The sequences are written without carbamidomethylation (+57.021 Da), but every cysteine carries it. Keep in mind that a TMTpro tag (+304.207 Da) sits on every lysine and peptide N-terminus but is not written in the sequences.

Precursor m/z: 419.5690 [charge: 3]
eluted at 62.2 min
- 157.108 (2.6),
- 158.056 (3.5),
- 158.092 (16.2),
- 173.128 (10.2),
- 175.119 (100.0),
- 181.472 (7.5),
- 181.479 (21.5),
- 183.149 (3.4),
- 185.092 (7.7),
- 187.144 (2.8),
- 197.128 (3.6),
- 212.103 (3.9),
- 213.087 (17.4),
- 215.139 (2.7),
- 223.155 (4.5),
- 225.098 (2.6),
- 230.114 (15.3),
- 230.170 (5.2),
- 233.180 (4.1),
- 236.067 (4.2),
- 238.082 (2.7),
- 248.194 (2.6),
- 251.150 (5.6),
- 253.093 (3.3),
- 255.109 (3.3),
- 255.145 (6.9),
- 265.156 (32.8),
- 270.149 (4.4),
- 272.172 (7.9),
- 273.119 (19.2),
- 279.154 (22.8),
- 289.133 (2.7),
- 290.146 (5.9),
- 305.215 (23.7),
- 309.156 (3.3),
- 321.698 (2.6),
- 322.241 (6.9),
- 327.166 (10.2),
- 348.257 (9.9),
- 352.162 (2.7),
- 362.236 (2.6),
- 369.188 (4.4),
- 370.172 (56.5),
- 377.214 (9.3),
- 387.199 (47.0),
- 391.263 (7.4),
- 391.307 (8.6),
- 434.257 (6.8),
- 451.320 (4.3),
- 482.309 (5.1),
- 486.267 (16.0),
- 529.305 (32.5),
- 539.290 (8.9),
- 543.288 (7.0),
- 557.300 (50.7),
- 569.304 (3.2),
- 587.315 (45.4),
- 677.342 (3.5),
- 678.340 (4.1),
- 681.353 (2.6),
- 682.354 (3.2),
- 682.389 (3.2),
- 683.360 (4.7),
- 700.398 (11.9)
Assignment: DHLTVPDR
Estimated confidence: firm
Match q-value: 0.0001; From protein: Interactor protein for cytohesin exchange factors 1 (Ipcef1, Q5DU31); Organism: Mus musculus
Fragment matches:
175.12	y1
290.15	y2
387.20	y3
486.27	y4
587.32	y5
700.40	y6
557.30	b2
279.15	b2^2
157.11	y1-18
158.09	y1-17
273.12	y2-17
369.19	y3-18
370.17	y3-17
569.30	y5-18
682.39	y6-18
539.29	b2-18
270.15	b2-18^2
377.21	b4-18^2
529.31	a2
185.09	internal PD-28
187.14	internal LT-28
197.13	internal VP
213.09	internal PD
215.14	internal LT
223.16	internal HL-28
251.15	internal HL
305.22	tag ion

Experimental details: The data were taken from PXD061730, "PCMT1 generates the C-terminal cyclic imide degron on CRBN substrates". The study's record names Homo sapiens and Mus musculus. Digest: trypsin. Acquisition details: instrument Orbitrap Eclipse, fragmentation HCD.